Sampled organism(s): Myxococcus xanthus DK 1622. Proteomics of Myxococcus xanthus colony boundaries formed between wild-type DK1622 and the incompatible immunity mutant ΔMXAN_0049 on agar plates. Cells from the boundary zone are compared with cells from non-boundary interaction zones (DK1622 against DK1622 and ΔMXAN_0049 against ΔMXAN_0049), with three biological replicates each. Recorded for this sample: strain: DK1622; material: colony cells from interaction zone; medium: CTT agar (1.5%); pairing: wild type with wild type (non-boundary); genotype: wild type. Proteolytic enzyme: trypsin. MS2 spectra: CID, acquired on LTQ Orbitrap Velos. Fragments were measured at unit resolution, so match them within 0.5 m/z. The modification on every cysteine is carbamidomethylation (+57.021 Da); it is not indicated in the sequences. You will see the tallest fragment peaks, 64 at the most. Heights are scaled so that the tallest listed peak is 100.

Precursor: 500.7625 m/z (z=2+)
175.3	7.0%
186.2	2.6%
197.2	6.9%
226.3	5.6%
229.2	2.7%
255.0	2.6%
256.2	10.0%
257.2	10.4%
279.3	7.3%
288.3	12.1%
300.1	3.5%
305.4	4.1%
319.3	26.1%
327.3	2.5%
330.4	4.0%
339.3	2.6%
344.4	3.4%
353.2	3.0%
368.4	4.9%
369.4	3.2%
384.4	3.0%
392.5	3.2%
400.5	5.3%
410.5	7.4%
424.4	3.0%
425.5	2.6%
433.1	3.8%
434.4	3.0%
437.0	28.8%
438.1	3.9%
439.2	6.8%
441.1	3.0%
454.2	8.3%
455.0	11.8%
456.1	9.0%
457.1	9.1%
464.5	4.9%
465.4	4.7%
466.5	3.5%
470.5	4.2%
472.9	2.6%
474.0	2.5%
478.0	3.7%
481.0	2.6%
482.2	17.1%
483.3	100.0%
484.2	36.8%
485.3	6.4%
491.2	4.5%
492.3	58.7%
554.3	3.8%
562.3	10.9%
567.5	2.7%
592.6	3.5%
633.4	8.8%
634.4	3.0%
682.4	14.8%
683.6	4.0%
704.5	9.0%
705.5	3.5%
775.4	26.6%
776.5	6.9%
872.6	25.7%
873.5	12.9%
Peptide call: KPAAAGADGSR
Conf.: firm, 99%
Formula: C40H69N15O15
Precursor error: +0.7 ppm
Explained intensity: 34%
Bonds covered: 8 of 10
Species: Myxococcus xanthus
Order not fixed by the main ion series: G6-A7, G9-S10
Interpreted peaks:
y1 175.3
b2 226.3
b3-H2O 279.3
y3 319.3
b4 368.4
y4 434.4
y10++ 437.0
y6 562.3
b7 567.5
y7 633.4
y7 isotope 634.4
b8 682.4
b8 isotope 683.6
y8 704.5
y8 isotope 705.5
y9 775.4
y9 isotope 776.5
y10 872.6
y10 isotope 873.5